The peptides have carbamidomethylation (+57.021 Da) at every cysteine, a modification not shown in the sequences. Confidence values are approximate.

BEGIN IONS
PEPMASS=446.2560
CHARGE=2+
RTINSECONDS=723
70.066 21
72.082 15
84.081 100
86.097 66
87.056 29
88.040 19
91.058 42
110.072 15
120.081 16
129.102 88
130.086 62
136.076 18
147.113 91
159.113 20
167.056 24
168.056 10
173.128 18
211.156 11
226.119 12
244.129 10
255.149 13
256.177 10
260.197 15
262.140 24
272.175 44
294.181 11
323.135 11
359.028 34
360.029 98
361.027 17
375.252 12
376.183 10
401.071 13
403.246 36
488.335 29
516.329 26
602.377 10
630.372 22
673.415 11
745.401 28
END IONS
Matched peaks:
- y1 +K, 147.113
- y2 +D, 262.140
- y3 +N, 376.183
- b2 +RV, 256.177
- b3 +F, 403.246
- b4 +I, 516.329
- b5 +N, 630.372
- b6 +D, 745.401
- y1-H2O, 129.102
- y1-NH3, 130.086
- y2-H2O, 244.129
- a3, 375.252
- a4, 488.335
- a5, 602.377
- immonium V, 72.082
- immonium K-NH3, 84.081
- immonium L/I, 86.097
- immonium N, 87.056
- immonium D, 88.040
- immonium F, 120.081
Peptide candidates:
  RVFINDK [secure]
Theoretical neutral mass: 890.4974 Da
Bonds covered: 5 of 6
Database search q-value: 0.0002
Protein's organism: Plasmodium falciparum
Measured neutral mass: 890.497 Da
Residues whose order the peaks leave open: R1-V2

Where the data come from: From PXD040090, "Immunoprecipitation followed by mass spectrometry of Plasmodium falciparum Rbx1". Material from Plasmodium falciparum 3D7 was analysed. Sample conditions: genotype: episomal PfRbx1-myc expression; treatment: Myc-Trap immunoprecipitation; extract: anti-Myc immunoprecipitate eluate. Cleaved with trypsin. Spectra were acquired by HCD fragmentation; the instrument was Q Exactive HF.